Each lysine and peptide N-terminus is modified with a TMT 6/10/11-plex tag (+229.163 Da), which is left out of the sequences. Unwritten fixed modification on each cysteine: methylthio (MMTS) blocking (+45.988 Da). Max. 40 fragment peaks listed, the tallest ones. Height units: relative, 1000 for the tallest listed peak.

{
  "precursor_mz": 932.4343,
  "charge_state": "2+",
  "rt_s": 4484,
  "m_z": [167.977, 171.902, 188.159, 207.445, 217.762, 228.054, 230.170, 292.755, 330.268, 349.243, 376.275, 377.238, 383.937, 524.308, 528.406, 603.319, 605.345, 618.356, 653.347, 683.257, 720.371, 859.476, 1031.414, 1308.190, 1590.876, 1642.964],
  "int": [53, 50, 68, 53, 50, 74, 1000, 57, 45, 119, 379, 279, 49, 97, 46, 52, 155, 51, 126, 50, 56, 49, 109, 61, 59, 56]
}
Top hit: FFENCDLDNDK, secure
PTMs: only the fixed ones
Formula: C75[13C]8H124N16[15N]2O26S2
Calculated mass: 1862.8585 Da
Intensity explained: 72%
Bond coverage: 7 of 10
Measured neutral mass: 1862.854 Da
Peak labels:
y1 376.275
y3 605.345
y4 720.371
b1 377.238
b2 524.308
b3 653.347
b6 1031.414
a1 349.243
tag ion 230.170

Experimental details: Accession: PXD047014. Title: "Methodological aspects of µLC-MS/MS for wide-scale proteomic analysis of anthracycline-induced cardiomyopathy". Taxon: Oryctolagus cuniculus. Conditions of this sample: strain: New Zealand White; material: left ventricular myocardium; tmt channels: daunorubicin-treated and saline control, 3 animals each. The sample was digested using trypsin. Note that the data were acquired on Q Exactive with HCD fragmentation.